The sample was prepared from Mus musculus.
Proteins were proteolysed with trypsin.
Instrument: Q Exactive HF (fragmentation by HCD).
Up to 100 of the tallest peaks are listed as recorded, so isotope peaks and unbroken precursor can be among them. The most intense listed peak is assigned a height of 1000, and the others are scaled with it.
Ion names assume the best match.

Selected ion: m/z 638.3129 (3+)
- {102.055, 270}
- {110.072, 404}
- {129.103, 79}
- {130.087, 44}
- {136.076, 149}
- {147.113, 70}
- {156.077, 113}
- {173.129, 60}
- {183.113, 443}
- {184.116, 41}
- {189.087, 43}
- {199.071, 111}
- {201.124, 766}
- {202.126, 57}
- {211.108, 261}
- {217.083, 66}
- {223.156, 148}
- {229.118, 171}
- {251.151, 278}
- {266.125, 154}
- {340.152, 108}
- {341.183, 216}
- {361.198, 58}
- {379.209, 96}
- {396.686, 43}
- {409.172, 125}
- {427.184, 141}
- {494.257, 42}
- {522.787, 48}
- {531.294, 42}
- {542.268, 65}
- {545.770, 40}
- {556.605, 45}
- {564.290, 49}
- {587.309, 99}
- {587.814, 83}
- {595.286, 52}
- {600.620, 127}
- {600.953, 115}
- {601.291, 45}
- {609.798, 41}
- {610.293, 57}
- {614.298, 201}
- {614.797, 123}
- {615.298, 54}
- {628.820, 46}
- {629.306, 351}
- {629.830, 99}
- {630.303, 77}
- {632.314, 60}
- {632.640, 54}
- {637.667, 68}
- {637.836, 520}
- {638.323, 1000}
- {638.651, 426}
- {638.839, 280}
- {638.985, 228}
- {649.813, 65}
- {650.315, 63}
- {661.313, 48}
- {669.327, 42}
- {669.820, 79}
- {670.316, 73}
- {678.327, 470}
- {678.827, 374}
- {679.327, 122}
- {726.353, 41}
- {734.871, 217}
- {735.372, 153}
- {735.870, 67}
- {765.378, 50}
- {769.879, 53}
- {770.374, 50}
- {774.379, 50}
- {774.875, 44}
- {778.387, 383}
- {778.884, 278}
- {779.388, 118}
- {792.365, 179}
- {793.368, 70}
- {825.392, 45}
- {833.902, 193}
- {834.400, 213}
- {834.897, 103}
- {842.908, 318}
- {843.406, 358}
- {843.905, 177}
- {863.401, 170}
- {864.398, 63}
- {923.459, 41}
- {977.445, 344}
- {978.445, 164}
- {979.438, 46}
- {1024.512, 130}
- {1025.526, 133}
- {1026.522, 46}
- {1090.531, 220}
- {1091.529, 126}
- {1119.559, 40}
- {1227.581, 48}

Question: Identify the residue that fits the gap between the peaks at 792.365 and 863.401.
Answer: Between the peaks lies a gap of 71.036, matching alanine (A), for which the residue mass is 71.037.

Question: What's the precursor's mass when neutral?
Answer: The expression (m/z − 1.00728) × 3 evaluates to 1911.917 Da.

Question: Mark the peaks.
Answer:
- 102.055: a1
- 110.072: Imm-H
- 136.076: Imm-Y
- 156.077: y1
- 189.087: int. ST
- 199.071: int. ES-H2O
- 201.124: a2
- 202.126: a2 iso1
- 211.108: b2-H2O
- 217.083: int. ES
- 223.156: int. HL-CO
- 229.118: b2
- 251.151: int. HL
- 266.125: int. GAH
- 340.152: b3-H2O
- 379.209: int. IGAH
- 396.686: y6 2+
- 427.184: b4-H2O
- 542.268: y4
- 545.770: y9 2+
- 614.298: y10 2+
- 614.797: y10 2+ iso1
- 615.298: y10 2+ iso2
- 629.306: y5
- 632.314: p-H2O 3+
- 632.640: p-NH3 3+
- 649.813: y11 2+
- 650.315: y11 2+ iso1
- 669.327: y12-H2O 2+
- 669.820: y12-NH3 2+
- 670.316: y12-NH3 2+ iso1
- 678.327: y12 2+
- 678.827: y12 2+ iso1
- 679.327: y12 2+ iso2
- 726.353: y13-NH3 2+
- 734.871: y13 2+
- 735.372: y13 2+ iso1
- 735.870: y13 2+ iso2
- 769.879: y14-NH3 2+
- 770.374: y14-NH3 2+ iso1
- 778.387: y14 2+
- 778.884: y14 2+ iso1
- 779.388: y14 2+ iso2
- 792.365: y6
- 793.368: y6 iso1
- 833.902: y15-H2O 2+
- 834.400: y15-H2O 2+ iso1
- 834.897: y15-H2O 2+ iso2
- 842.908: y15 2+
- 843.406: y15 2+ iso1
- 843.905: y15 2+ iso2
- 863.401: y7
- 864.398: y7 iso1
- 977.445: y8
- 978.445: y8 iso1
- 1090.531: y9
- 1091.529: y9 iso1
- 1227.581: y10

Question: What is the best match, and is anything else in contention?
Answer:
* EVESIGAHLNAYSTREH: very high, 99%

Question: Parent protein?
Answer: Cytochrome b-c1 complex subunit 1, mitochondrial (Uqcrc1, Q9CZ13), residues 112 to 128.

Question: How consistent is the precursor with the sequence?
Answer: Referenced to the computed m/z of 638.3098, the error is +4.9 ppm.

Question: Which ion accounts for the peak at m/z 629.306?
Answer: The ion y5 accounts for m/z 629.306: the last 5 residues (STREH), charge 1+.

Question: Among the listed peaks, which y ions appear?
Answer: y1, y4, y5, y6, y7, y8, y9, y10, y11, y12, y13, y14 and y15.